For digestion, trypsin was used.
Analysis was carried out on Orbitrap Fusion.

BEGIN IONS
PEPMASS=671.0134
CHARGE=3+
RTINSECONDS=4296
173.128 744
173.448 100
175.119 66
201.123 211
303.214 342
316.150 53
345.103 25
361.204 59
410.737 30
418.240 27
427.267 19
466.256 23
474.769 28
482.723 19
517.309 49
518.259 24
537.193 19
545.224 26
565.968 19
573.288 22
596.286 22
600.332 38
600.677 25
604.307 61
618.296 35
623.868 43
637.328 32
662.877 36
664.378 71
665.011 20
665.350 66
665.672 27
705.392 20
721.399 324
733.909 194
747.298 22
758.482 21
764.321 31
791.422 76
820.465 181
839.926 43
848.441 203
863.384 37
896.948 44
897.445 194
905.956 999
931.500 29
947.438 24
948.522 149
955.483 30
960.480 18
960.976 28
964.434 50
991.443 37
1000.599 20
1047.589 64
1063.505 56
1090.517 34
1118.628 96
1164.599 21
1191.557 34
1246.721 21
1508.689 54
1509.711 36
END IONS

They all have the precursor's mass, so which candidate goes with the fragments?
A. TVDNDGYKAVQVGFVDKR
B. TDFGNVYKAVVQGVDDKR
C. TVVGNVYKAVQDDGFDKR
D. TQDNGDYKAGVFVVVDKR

TVDNDGYKAVQVGFVDKR, option A. b and y ions that find a matching peak: 29 for A, 4 for B, 6 for C and 5 for D.

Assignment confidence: 0.99
What each peak is: 175.119 -> y(1) +R | 303.214 -> y(2) +K | 418.240 -> y(3) +D | 517.309 -> y(4) +V | 664.378 -> y(5) +F | 721.399 -> y(6) +G | 361.204 -> y(6) 2+ | 820.465 -> y(7) +V | 410.737 -> y(7) 2+ | 948.522 -> y(8) +Q | 474.769 -> y(8) 2+ | 1047.589 -> y(9) +V | 1118.628 -> y(10) +A | 1246.721 -> y(11) +K | 623.868 -> y(11) 2+ | 705.392 -> y(12) 2+ +Y | 733.909 -> y(13) 2+ +G | 791.422 -> y(14) 2+ +D | 848.441 -> y(15) 2+ +N | 565.968 -> y(15) 3+ | 905.956 -> y(16) 2+ +D | 604.307 -> y(16) 3+ | 955.483 -> y(17) 2+ +V | 637.328 -> y(17) 3+ | 201.123 -> b(2) +TV | 316.150 -> b(3) +D | 545.224 -> b(5) +ND | 964.434 -> b(9) | 482.723 -> b(9) 2+ | 1063.505 -> b(10) +V | 1191.557 -> b(11) +Q | 596.286 -> b(11) 2+ | 931.500 -> y(8)-NH3 | 466.256 -> y(8)-NH3 2+ | 839.926 -> y(15)-NH3 2+ | 896.948 -> y(16)-H2O 2+ | 897.445 -> y(16)-NH3 2+ | 747.298 -> b(7)-H2O | 173.128 -> a(2) | 665.011 -> p-H2O 3+ | 345.103 -> int(DND) | 427.267 -> int(KAVQ)